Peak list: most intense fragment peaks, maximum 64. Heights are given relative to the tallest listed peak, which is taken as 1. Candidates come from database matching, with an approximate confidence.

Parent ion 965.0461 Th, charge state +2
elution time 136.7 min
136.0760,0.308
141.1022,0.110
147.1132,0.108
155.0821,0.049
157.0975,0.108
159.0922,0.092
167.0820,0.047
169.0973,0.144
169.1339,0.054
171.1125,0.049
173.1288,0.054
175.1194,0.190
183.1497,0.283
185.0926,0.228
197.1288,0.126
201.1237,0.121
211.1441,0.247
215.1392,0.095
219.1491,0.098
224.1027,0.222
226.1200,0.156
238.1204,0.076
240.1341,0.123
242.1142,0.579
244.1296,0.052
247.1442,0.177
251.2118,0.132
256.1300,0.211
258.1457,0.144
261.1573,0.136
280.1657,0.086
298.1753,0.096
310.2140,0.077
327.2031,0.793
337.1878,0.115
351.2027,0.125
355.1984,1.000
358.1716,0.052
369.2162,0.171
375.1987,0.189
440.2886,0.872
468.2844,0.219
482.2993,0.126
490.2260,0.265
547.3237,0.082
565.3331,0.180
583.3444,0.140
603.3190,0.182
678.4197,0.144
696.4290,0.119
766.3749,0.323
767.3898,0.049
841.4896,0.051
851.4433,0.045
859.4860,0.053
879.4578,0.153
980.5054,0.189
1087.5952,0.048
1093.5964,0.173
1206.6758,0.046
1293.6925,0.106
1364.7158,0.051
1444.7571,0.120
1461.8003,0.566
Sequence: LPSGLPASLLTLYLDNNK 0.99
Intensity explained: 84%
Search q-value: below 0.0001
Protein: Lumican (LUM, A0ABI7X631)
Taxon: Felis catus
Neutral mass: 1928.078 Da
Residues the ladder does not order: L1-P2, Y13-L14
Annotated peaks:
* 147.1132 = y1
* 261.1573 = y2
* 375.1987 = y3
* 490.2260 = y4
* 766.3749 = y6
* 879.4578 = y7
* 980.5054 = y8
* 1093.5964 = y9
* 1206.6758 = y10
* 1293.6925 = y11
* 1461.8003 = y13
* 211.1441 = b2
* 298.1753 = b3
* 355.1984 = b4
* 468.2844 = b5
* 565.3331 = b6
* 244.1296 = y2-NH3
* 358.1716 = y3-NH3
* 1444.7571 = y13-NH3
* 280.1657 = b3-H2O
* 337.1878 = b4-H2O
* 547.3237 = b6-H2O
* 183.1497 = a2
* 327.2031 = a4
* 440.2886 = a5
* 141.1022 = int PA-CO
* 157.0975 = int PS-CO
* 167.0820 = int PS-H2O
* 169.0973 = int PA
* 171.1125 = int GL
* 173.1288 = int SL-CO
* 185.0926 = int PS
* 197.1288 = int LT-H2O
* 201.1237 = int SL
* 215.1392 = int LT
* 224.1027 = int PSG-H2O
* 238.1204 = int PAS-H2O
* 240.1341 = int SGL-H2O
* 242.1142 = int PSG
* 256.1300 = int PAS
* 258.1457 = int SGL
* 369.2162 = int LPAS
* 482.2993 = int PASLL
* 583.3444 = int PASLLT
* 136.0760 = imm(Y)

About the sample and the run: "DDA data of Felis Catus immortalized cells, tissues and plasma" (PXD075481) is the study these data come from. This one is from Felis catus. Sample details: material: brain tissue; health: healthy. Proteins were digested with trypsin. Instrument: Q Exactive HF, HCD.